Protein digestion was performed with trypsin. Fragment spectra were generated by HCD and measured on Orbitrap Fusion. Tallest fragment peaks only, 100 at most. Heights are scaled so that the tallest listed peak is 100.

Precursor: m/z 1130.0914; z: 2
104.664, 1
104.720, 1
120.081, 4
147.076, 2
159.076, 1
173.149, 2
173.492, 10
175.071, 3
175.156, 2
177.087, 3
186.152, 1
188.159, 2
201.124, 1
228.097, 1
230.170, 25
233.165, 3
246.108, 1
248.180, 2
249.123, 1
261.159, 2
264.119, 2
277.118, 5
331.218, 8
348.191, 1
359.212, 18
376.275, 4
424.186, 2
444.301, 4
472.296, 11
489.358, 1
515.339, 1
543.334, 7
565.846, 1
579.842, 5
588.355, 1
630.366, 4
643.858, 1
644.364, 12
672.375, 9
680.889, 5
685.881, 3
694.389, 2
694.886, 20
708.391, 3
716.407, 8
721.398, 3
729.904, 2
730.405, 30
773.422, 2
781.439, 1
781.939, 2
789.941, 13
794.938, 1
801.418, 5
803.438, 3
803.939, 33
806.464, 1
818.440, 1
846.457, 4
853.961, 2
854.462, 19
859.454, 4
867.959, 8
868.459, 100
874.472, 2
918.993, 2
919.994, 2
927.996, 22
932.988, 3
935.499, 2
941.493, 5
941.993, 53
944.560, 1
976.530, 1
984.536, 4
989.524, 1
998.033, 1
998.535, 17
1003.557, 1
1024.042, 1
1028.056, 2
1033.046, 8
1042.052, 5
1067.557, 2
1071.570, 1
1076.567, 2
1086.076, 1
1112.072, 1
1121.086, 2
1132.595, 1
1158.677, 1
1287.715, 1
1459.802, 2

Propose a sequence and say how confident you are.
(+229.16)-ELAEEK(+229.16)ETAFEFLSSA (99%)

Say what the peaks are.
  120.081 immonium F
  147.076 internal SS-CO
  159.076 y2-H2O
  175.071 internal SS
  177.087 y2
  201.124 internal LS
  230.170 tag ion
  233.165 internal FL-CO
  246.108 y3-H2O
  249.123 internal FE-CO
  261.159 internal FL
  264.119 y3
  277.118 internal FE
  331.218 a1
  348.191 internal FLS
  359.212 b1
  424.186 internal FEF
  444.301 a2
  472.296 b2
  515.339 a3
  543.334 b3
  588.355 internal K(+229.16)ET
  672.375 b4
  685.881 b8-H2O++
  694.886 b8++
  721.398 b9-H2O++
  730.405 b9++
  773.422 a5
  794.938 b10-H2O++
  801.418 b5
  803.939 b10++
  859.454 b11-H2O++
  868.459 b11++
  932.988 b12-H2O++
  941.993 b12++
  989.524 b13-H2O++
  998.535 b13++
  1033.046 b14-H2O++
  1042.052 b14++
  1076.567 b15-H2O++
  1121.086 precursor-H2O++
  1158.677 b6
  1287.715 b7
  1459.802 b9

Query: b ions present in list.
b1, b2, b3, b4, b5, b6, b7, b8, b9, b10, b11, b12, b13 and b14.

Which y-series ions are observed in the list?
y2 and y3.

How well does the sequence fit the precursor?
Against the calculated m/z of 1130.0935, the error is -1.8 ppm.

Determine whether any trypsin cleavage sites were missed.
Cleavage was missed after K6, for a total of 1.